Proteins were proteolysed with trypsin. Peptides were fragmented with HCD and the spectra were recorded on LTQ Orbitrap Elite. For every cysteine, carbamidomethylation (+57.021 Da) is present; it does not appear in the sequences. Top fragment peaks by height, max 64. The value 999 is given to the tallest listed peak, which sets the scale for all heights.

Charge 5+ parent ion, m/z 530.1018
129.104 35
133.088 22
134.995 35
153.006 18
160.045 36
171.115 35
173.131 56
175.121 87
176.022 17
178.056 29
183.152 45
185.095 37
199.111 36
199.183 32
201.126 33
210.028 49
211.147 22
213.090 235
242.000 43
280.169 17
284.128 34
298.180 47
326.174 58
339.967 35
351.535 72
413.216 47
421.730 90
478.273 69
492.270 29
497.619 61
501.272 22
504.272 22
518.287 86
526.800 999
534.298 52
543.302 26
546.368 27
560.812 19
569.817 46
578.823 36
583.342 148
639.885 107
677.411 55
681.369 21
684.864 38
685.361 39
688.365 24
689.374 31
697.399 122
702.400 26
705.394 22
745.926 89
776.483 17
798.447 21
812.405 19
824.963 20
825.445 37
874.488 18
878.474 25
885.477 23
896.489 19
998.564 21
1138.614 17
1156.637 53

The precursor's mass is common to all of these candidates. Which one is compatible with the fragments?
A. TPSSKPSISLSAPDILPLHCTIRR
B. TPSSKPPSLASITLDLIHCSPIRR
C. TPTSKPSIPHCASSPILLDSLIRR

A; TPSSKPSISLSAPDILPLHCTIRR.

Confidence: 90%
Ions assigned: 526.800 (y8++), 213.090 (int(PD)), 583.342 (y9++), 697.399 (y11++), 639.885 (y10++), 421.730 (y6++), 745.926 (y12++), 175.121 (y1), 518.287 (y8-NH3++), 351.535 (y8+++), 478.273 (y7++), 497.619 (y12+++), 326.174 (int(PDI)), 173.131 (int(SI-CO)), 1156.637 (b12), 534.298 (b11-H2O++), 413.216 (y6-NH3++), 298.180 (int(PSI)), 569.817 (b12-H2O++), 183.152 (int(LP-CO)), 685.361 (b7), 684.864 (b14++), 185.095 (int(PS)), 578.823 (b12++), 199.111 (b2), 171.115 (a2), 284.128 (int(APD)), 201.126 (int(SI)), 543.302 (b11++), 688.365 (y5-NH3), 885.477 (b9), 501.272 (b5), 705.394 (y5), 211.147 (int(LP)), 998.564 (b10), 798.447 (b8), 824.963 (y14++), 280.169 (int(PSI-H2O))